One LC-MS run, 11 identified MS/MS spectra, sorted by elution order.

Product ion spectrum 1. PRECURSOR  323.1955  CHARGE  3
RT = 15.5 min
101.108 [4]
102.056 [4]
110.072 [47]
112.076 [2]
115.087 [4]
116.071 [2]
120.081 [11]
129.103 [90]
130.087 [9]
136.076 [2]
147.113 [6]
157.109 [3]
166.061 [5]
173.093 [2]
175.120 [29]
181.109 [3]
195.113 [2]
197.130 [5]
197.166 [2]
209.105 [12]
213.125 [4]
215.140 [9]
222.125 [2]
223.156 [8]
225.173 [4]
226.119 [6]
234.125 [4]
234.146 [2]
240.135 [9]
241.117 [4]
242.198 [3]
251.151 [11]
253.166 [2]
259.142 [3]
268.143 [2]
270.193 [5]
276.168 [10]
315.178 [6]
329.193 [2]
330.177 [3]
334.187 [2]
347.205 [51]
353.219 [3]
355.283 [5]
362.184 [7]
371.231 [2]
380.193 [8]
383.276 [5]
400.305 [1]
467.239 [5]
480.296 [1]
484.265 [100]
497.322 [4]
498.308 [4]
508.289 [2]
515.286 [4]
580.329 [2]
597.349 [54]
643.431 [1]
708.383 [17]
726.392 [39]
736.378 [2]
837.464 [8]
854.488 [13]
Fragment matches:
- y1 +R, 175.120
- y2 +T, 276.168
- y3 +A, 347.205
- y4 +H, 484.265
- y5 +L, 597.349
- y6 +E, 726.392
- y7 +K, 854.488
- b3 +IKE, 371.231
- y1-H2O, 157.109
- y2-NH3, 259.142
- y3-H2O, 329.193
- y3-NH3, 330.177
- y4-NH3, 467.239
- y4-NH3++, 234.125
- y6-H2O, 708.383
- y7-NH3, 837.464
- b3-H2O, 353.219
- b4-NH3++, 234.146
- int(AT), 173.093
- int(HA-CO), 181.109
- int(HA), 209.105
- int(LH-CO), 223.156
- int(LH), 251.151
- int(ELH-H2O), 362.184
- int(ELH), 380.193
- int(KELH), 508.289
- Imm-K, 101.108
- Imm-E, 102.056
- Imm-H, 110.072
Leading candidate: IKELHATR
Match confidence: confident
Mods: none
Theoretical neutral mass: 966.5611 Da
Mass error: +3.7 ppm
Neutral mass: 966.565 Da
Residues the ladder does not order: none

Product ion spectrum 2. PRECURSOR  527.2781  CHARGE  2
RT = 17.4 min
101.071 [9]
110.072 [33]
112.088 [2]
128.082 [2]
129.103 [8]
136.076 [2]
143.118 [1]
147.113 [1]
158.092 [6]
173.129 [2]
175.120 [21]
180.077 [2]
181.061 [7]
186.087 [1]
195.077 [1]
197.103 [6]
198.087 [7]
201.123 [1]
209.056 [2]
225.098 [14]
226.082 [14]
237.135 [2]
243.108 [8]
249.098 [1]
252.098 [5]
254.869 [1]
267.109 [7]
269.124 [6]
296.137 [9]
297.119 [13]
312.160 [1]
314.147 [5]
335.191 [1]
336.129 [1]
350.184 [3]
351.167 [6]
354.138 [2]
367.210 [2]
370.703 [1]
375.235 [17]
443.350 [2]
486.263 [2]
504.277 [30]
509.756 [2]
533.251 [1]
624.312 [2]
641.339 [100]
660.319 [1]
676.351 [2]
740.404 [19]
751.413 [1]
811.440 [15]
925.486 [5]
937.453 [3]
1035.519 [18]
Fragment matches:
- y1 +R, 175.120
- y3 +SI, 375.235
- y4 +E, 504.277
- y5 +H, 641.339
- y6 +V, 740.404
- y6++, 370.703
- y7 +A, 811.440
- y8 +N, 925.486
- b2 +QN, 243.108
- b3 +A, 314.147
- y1-NH3, 158.092
- y4-H2O, 486.263
- y5-NH3, 624.312
- b2-H2O, 225.098
- b2-NH3, 226.082
- b3-H2O, 296.137
- b3-NH3, 297.119
- b5-NH3, 533.251
- a1, 101.071
- int(SI-CO), 173.129
- int(NA), 186.087
- int(SI), 201.123
- int(VH), 237.135
- int(HE-H2O), 249.098
- int(HE), 267.109
- int(HES-H2O), 336.129
- int(HES), 354.138
- Imm-H, 110.072
- Imm-R-NH3, 112.088
Leading candidate: QNAVHESIR
Match confidence: confident
Mods: none
Theoretical neutral mass: 1052.5363 Da
Mass error: +5.1 ppm
Neutral mass: 1052.542 Da
Residues the ladder does not order: S7-I8

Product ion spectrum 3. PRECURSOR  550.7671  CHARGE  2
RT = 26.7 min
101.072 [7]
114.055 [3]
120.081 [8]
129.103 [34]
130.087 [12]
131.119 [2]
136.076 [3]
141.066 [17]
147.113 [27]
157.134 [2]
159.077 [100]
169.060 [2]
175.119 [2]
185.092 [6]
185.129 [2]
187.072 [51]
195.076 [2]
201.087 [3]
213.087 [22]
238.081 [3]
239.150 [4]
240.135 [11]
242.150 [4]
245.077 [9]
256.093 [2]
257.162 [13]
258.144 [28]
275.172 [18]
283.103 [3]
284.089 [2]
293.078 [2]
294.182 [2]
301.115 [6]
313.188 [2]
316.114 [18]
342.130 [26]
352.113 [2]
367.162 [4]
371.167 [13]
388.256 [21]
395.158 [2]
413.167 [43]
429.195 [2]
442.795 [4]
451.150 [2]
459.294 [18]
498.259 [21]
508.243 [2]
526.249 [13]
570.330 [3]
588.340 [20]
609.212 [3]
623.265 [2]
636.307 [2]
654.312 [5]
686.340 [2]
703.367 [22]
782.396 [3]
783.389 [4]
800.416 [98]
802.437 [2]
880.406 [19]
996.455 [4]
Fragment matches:
- y1 +K, 147.113
- y2 +Q, 275.172
- y3 +L, 388.256
- y4 +A, 459.294
- y5 +E, 588.340
- y6 +D, 703.367
- y7 +P, 800.416
- b2 +DA, 187.072
- b3 +N, 301.115
- y1-H2O, 129.103
- y1-NH3, 130.087
- y2-H2O, 257.162
- y2-NH3, 258.144
- y5-H2O, 570.330
- y6-NH3, 686.340
- y7-NH3, 783.389
- b2-H2O, 169.060
- b3-H2O, 283.103
- b3-NH3, 284.089
- a2, 159.077
- int(AL-CO), 157.134
- int(PD-CO), 185.092
- int(AL), 185.129
- int(EA), 201.087
- int(PD), 213.087
- int(LQ), 242.150
- int(DE), 245.077
- int(ALQ), 313.188
- int(DEA), 316.114
- int(PDE), 342.130
- int(PDEA), 413.167
- int(PDEAL), 526.249
- int(PDEALQ), 654.312
- Imm-Q, 101.072
Leading candidate: DANPDEALQK
Match confidence: confident
Mods: none
Theoretical neutral mass: 1099.5146 Da
Mass error: +4.6 ppm
Neutral mass: 1099.520 Da
Residues the ladder does not order: D1-A2

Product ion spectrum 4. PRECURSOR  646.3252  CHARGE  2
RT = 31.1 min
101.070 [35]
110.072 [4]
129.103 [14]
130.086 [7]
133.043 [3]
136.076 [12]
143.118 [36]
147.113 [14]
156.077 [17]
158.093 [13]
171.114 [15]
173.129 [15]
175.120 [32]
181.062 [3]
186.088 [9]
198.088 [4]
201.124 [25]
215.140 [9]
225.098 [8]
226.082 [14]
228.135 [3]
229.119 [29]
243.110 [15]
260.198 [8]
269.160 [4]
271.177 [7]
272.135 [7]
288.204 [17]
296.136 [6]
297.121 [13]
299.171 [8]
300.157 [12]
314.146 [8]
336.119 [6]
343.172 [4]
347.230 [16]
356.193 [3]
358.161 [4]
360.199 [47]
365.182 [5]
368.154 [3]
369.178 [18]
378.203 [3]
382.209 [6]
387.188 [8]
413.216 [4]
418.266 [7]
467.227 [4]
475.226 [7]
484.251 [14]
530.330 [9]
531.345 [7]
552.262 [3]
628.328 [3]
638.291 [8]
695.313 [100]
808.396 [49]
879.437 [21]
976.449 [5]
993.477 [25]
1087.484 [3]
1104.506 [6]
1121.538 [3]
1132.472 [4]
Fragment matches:
- y1 +R, 175.120
- y3 +AN, 360.199
- y4 +D, 475.226
- y5 +Y, 638.291
- y6 +G, 695.313
- y7 +I, 808.396
- y8 +A, 879.437
- y9 +N, 993.477
- y10 +Q, 1121.538
- b2 +AV, 171.114
- b3 +Q, 299.171
- b4 +N, 413.216
- b5 +A, 484.251
- y1-NH3, 158.093
- y2-NH3, 272.135
- y3-NH3, 343.172
- y9-NH3, 976.449
- y10-NH3, 1104.506
- y10-H2O++, 552.262
- b5-NH3, 467.227
- a2, 143.118
- a3, 271.177
- int(NA), 186.088
- int(VQ), 228.135
- int(QN), 243.110
- int(QNA), 314.146
- int(GYD), 336.119
- int(NAIG), 356.193
- Imm-Q, 101.070
- Imm-Y, 136.076
Leading candidate: AVQNAIGYDANR
Match confidence: confident
Mods: none
Theoretical neutral mass: 1290.6317 Da
Mass error: +3.2 ppm
Neutral mass: 1290.636 Da
Residues the ladder does not order: A1-V2, A10-N11

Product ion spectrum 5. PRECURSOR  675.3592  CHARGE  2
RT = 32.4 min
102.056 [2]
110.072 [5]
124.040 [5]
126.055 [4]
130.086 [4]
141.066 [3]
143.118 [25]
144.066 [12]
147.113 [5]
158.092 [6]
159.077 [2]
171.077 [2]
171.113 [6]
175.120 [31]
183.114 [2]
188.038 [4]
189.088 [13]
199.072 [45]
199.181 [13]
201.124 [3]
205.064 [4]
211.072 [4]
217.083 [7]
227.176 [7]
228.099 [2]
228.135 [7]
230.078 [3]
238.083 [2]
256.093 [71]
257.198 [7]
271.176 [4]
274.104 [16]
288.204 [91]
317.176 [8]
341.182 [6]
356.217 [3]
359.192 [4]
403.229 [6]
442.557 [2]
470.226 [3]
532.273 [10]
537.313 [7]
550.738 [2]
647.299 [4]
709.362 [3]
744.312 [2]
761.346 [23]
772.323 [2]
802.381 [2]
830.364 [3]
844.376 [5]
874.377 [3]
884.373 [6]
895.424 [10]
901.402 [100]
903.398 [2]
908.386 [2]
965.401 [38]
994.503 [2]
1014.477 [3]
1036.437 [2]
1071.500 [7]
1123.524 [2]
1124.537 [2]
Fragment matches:
- y1 +R, 175.120
- y4 +AYK, 537.313
- y6 +GD, 709.362
- y8 +GE, 895.424
- y9 +V, 994.503
- y10 +E, 1123.524
- b2 +IL, 227.176
- b3 +E, 356.217
- y1-NH3, 158.092
- a2, 199.181
- Imm-E, 102.056
- y10 isotope, 1124.537
Leading candidate: ILEVGEGDAYKR
Match confidence: fairly confident
Mods: none
Theoretical neutral mass: 1348.6987 Da
Mass error: +3.8 ppm
Neutral mass: 1348.704 Da
Residues the ladder does not order: G5-E6, G7-D8, A9-K11
Probable second peptide in the scan: DTGIGM(+15.99)NDEDIR (2+), giving b2 217.083, b3 274.104, y2 288.204, y3 403.229, y4 532.273, y5 647.299, y6 761.346, y8 965.401

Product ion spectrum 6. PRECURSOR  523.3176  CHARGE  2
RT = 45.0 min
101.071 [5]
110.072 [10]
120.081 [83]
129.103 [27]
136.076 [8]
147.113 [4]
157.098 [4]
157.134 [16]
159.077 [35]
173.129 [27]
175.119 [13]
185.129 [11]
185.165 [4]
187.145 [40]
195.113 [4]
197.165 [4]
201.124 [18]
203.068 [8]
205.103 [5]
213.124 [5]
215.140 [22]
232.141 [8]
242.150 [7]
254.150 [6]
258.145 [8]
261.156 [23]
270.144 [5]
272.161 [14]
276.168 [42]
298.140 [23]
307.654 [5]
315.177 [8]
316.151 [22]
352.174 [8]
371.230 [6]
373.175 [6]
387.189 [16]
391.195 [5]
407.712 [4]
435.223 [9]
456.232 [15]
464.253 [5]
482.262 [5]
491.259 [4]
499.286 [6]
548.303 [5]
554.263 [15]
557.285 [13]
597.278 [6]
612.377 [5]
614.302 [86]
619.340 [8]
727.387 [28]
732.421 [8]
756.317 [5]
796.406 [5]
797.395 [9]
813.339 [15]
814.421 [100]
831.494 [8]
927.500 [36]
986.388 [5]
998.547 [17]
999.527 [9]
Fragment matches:
- y1 +K, 147.113
- y5, 435.223
- y6 +I, 548.303
- y7 +A, 619.340
- y8 +L, 732.421
- y9 +V, 831.494
- b2 +TL, 215.140
- y1-H2O, 129.103
- a2, 187.145
Leading candidate: TLVLAIGGSSK
Match confidence: fairly confident
Mods: none
Theoretical neutral mass: 1044.6179 Da
Mass error: +2.6 ppm
Neutral mass: 1044.621 Da
Residues the ladder does not order: T1-L2, G7-S10
Probable second peptide in the scan: TGVDSLAISIGTSHGR (3+), giving b2 159.077, y1 175.119, y2 232.141, b3 258.145, b4 373.175, y4 456.232, y6 614.302, y7 727.387, y8 814.421, y9 927.500

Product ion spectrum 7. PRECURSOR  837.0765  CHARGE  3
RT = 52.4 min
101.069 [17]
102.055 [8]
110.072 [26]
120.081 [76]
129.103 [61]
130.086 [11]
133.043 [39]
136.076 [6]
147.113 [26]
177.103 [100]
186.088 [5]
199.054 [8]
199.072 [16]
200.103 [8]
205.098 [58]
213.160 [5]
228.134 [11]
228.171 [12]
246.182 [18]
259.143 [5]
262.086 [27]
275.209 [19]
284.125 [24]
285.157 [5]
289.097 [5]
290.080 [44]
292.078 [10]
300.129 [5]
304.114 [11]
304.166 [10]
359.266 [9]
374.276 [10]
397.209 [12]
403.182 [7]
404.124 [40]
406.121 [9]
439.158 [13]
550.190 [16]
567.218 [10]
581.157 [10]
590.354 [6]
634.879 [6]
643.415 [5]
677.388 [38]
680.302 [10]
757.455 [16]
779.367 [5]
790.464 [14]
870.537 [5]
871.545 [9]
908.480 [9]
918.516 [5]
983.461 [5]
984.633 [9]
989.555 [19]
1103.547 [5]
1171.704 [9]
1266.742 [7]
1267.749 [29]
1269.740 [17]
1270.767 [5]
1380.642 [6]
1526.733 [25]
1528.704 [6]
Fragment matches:
- y1 +K, 147.113
- y2 +K, 275.209
- y3 +V, 374.276
- y5 +SE, 590.354
- y6 +S, 677.388
- y7 +I, 790.464
- y8 +Q, 918.516
- y9 +A, 989.555
- y13, 1526.733
- y19++, 1103.547
- b2 +GF, 205.098
- b3 +V, 304.166
- b9, 983.461
- y1-H2O, 129.103
- y1-NH3, 130.086
- a2, 177.103
- int(AQ), 200.103
- int(VQ), 228.134
- int(VK), 228.171
- int(C(+57.02)T), 262.086
- int(SSE), 304.114
- int(SSEV), 403.182
- int(DDAH), 439.158
- Imm-E, 102.055
- Imm-H, 110.072
- Imm-F, 120.081
- Imm-C(cam), 133.043
Leading candidate: GFVQDDAHIFC(+57.02)TEAQISSEVKK
Match confidence: confident
Mods: carbamidomethylation on C11
Theoretical neutral mass: 2508.1955 Da
Mass error: +4.9 ppm
Neutral mass: 2508.208 Da
Residues the ladder does not order: G1-F2, Q4-I9, F10-E13, S18-E19

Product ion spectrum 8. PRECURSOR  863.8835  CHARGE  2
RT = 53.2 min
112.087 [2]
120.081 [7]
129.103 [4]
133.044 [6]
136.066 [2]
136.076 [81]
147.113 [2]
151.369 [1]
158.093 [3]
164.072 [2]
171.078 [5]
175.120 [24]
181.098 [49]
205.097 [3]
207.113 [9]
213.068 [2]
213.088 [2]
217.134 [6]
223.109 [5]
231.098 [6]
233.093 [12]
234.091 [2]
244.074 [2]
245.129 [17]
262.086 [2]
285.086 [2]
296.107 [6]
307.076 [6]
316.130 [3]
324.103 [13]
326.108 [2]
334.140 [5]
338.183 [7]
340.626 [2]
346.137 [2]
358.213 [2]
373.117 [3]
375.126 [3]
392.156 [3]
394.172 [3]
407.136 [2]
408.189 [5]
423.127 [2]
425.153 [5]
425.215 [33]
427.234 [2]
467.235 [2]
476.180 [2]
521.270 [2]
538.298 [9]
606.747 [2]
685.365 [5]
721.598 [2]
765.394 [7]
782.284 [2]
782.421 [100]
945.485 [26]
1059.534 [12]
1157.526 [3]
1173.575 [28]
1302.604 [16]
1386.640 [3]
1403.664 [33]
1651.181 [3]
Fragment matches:
- y1 +R, 175.120
- y2 +Y, 338.183
- y3 +S, 425.215
- y4 +I, 538.298
- y5 +F, 685.365
- y6 +P, 782.421
- y7 +Y, 945.485
- y8 +N, 1059.534
- y9 +N, 1173.575
- y10 +E, 1302.604
- y11 +T, 1403.664
- b2 +YC(+57.02), 324.103
- b3 +T, 425.153
- b6 +ENN, 782.284
- y1-NH3, 158.093
- y3-NH3, 408.189
- y4-NH3, 521.270
- y6-NH3, 765.394
- y11-NH3, 1386.640
- b3-H2O, 407.136
- a2, 296.107
- int(TE-H2O), 213.088
- int(PF-CO), 217.134
- int(TE), 231.098
- int(C(+57.02)T-CO), 234.091
- int(C(+57.02)T-H2O), 244.074
- int(PF), 245.129
- int(C(+57.02)T), 262.086
- int(PFI), 358.213
- int(NNY), 392.156
- Imm-R-NH3, 112.087
- Imm-F, 120.081
- Imm-C(cam), 133.044
- Imm-Y, 136.076
Leading candidate: YC(+57.02)TENNYPFISYR
Match confidence: confident
Mods: carbamidomethylation on C2
Theoretical neutral mass: 1725.7457 Da
Mass error: +3.9 ppm
Neutral mass: 1725.752 Da
Residues the ladder does not order: Y1-C2

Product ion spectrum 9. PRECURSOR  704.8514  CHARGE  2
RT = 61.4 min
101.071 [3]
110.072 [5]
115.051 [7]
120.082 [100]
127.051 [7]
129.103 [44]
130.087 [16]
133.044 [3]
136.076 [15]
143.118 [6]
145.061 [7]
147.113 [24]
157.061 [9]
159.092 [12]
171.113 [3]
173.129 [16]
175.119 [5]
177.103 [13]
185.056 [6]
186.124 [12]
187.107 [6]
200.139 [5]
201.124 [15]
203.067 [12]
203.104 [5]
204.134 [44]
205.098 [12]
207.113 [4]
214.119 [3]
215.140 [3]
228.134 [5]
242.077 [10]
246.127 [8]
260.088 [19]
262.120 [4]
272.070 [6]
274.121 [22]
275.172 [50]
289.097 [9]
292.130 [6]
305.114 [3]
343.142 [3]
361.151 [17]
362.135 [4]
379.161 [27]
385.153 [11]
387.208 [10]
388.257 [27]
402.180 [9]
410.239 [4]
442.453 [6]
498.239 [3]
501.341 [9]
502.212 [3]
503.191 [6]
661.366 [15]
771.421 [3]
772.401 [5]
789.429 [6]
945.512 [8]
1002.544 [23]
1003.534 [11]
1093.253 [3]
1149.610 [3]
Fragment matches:
- y1 +K, 147.113
- y2 +G, 204.134
- y3 +A, 275.172
- y4 +L, 388.257
- y5 +L, 501.341
- y6 +C(+57.02), 661.366
- y7 +Q, 789.429
- y9 +GV, 945.512
- y10 +G, 1002.544
- y11 +F, 1149.610
- b2 +SD, 203.067
- b3 +G, 260.088
- y1-H2O, 129.103
- y1-NH3, 130.087
- y2-H2O, 186.124
- y2-NH3, 187.107
- y7-NH3, 772.401
- b2-H2O, 185.056
- b3-H2O, 242.077
- b6-H2O, 503.191
- int(GG), 115.051
- int(GF-CO), 177.103
- int(VQ-CO), 200.139
- int(GF), 205.098
- int(GGV), 214.119
- int(VQ), 228.134
- int(C(+57.02)L-CO), 246.127
- int(GFG), 262.120
- int(C(+57.02)L), 274.121
- int(QC(+57.02)), 289.097
- int(C(+57.02)LL), 387.208
- int(QC(+57.02)L), 402.180
- Imm-Q, 101.071
- Imm-F, 120.082
- Imm-C(cam), 133.044
Leading candidate: SDGFGGVQC(+57.02)LLAGK
Match confidence: confident
Mods: carbamidomethylation on C9
Theoretical neutral mass: 1407.6816 Da
Mass error: +4.7 ppm
Neutral mass: 1407.688 Da
Residues the ladder does not order: S1-D2, G6-V7

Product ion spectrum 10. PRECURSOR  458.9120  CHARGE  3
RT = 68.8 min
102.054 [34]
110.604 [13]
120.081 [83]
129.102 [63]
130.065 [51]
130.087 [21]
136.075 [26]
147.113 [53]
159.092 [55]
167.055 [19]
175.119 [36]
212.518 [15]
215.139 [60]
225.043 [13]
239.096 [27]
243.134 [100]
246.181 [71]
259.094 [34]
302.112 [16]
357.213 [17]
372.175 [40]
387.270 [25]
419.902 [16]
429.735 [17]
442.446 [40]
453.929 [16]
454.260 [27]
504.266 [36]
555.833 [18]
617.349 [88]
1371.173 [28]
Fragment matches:
- y1 +K, 147.113
- y2 +V, 246.181
- y4 +EE, 504.266
- y5 +I, 617.349
- b2 +IE, 243.134
- y1-H2O, 129.102
- y1-NH3, 130.087
- y3-H2O, 357.213
- a2, 215.139
- int(EE), 259.094
- int(WD), 302.112
- int(IEE), 372.175
- Imm-E, 102.054
- Imm-W, 159.092
Leading candidate: IEWDTIIEEVK
Match confidence: confident
Mods: none
Theoretical neutral mass: 1373.7078 Da
Mass error: +4.6 ppm
Neutral mass: 1373.714 Da
Residues the ladder does not order: I1-E2, W3-I6

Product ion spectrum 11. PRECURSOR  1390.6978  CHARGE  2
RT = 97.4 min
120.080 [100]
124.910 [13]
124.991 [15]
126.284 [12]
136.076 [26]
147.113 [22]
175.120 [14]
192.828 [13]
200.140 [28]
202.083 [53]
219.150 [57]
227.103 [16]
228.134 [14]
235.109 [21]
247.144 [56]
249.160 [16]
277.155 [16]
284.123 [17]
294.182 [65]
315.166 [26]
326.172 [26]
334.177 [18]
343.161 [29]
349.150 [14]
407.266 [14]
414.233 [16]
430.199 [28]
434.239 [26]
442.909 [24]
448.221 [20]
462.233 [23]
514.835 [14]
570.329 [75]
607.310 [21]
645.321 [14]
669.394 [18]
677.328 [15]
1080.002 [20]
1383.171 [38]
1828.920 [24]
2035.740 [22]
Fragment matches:
- y1 +K, 147.113
- y2 +F, 294.182
- y3 +L, 407.266
- y4 +Y, 570.329
- y5 +V, 669.394
- y16, 1828.920
- b2 +VF, 247.144
- b3 +S, 334.177
- b4 +N, 448.221
- y2-NH3, 277.155
- a2, 219.150
- int(NI-CO), 200.140
- int(SN), 202.083
- int(PE), 227.103
- int(NI), 228.134
- int(FS), 235.109
- int(GPE), 284.123
- int(SNI), 315.166
- int(PEV), 326.172
- int(NID), 343.161
- int(FSN), 349.150
- int(FSNI), 462.233
- Imm-F, 120.080
- Imm-Y, 136.076
Leading candidate: VFSNIDLYGPEVSEGIEDFVYLFK
Match confidence: fairly confident
Mods: none
Theoretical neutral mass: 2779.3633 Da
Mass error: +6.4 ppm
Neutral mass: 2779.381 Da
Residues the ladder does not order: V1-F2, I5-Y8, G9-F19

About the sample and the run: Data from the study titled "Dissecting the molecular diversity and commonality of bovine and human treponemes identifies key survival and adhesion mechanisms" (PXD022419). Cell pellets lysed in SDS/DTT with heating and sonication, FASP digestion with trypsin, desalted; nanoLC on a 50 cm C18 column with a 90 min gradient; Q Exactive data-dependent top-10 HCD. The digesting enzyme was trypsin. Data acquired on Q Exactive.